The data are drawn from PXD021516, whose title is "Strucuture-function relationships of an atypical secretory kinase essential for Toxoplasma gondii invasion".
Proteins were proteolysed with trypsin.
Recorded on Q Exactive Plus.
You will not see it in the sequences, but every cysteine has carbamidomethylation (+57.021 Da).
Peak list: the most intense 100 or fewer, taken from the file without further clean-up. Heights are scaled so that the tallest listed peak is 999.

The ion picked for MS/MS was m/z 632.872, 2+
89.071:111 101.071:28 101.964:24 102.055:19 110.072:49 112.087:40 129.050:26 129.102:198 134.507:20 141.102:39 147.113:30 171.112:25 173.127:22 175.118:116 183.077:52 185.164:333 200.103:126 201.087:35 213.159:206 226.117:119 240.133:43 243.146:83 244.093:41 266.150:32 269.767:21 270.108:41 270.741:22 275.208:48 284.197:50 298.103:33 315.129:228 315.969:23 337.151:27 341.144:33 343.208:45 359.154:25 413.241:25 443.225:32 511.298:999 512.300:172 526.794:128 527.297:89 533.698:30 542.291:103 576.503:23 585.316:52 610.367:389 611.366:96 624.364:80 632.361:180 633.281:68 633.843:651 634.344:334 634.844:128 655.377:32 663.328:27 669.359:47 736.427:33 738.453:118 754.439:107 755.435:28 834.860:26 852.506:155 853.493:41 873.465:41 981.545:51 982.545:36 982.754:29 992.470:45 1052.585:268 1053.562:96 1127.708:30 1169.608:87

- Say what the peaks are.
  175.118 = y1 +R | 343.208 = y3 +PA | 511.298 = y5 +PA | 610.367 = y6 +V | 738.453 = y7 +K | 852.506 = y8 +N | 981.545 = y9 +E | 1052.585 = y10 +A | 526.794 = y10++ | 213.159 = b2 +IV | 284.197 = b3 +A | 413.241 = b4 +E | 655.377 = b6 +NK | 754.439 = b7 +V | 736.427 = b7-H2O | 185.164 = a2 | 624.364 = parent-NH3++ | 171.112 = internal VA | 183.077 = internal AE-H2O | 201.087 = internal AE | 240.133 = internal APA | 243.146 = internal NK | 244.093 = internal EN | 266.150 = internal PAP | 315.129 = internal AEN | 443.225 = internal AENK | 102.055 = immonium E | 112.087 = immonium R-NH3 | 512.300 = y5 M+1 | 527.297 = y10++ M+1 | 611.366 = y6 M+1 | 982.545 = y9 M+1

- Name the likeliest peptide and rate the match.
  IVAENKVPAPAR (confidence 0.99)

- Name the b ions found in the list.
  b2, b3, b4, b6 and b7.

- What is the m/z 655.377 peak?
  The signal at m/z 655.377 is annotated b6: the first 6 residues (IVAENK), charge 1+.

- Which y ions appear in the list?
  y1, y3, y5, y6, y7, y8, y9 and y10.